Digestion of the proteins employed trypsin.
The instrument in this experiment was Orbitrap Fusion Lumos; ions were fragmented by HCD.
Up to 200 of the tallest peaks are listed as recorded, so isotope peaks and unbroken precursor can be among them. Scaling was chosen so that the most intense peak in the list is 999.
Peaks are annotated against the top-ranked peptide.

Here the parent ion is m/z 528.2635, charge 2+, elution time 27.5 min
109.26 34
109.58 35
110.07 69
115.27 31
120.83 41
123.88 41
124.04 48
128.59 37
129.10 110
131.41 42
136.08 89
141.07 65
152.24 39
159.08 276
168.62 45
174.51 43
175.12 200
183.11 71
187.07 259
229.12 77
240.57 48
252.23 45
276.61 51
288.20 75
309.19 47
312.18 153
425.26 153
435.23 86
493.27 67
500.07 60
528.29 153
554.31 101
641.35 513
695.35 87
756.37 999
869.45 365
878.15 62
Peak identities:
mz,ion
756.37,y6
641.35,y5
869.45,y7
159.08,a2
187.07,b2
175.12,y1
312.18,y2
425.26,y3
554.31,y4
435.23,y7(2+)
229.12,int. ID
110.07,Imm-H
Putative IDs:
1) GEIDSEIHR (0.99)
Modifications: none; Elemental formula: C43H70N14O17; Precursor mass error: +7.7 ppm; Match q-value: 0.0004; Observed mass: 1054.512 Da; Stretches of unproven order: G1-E2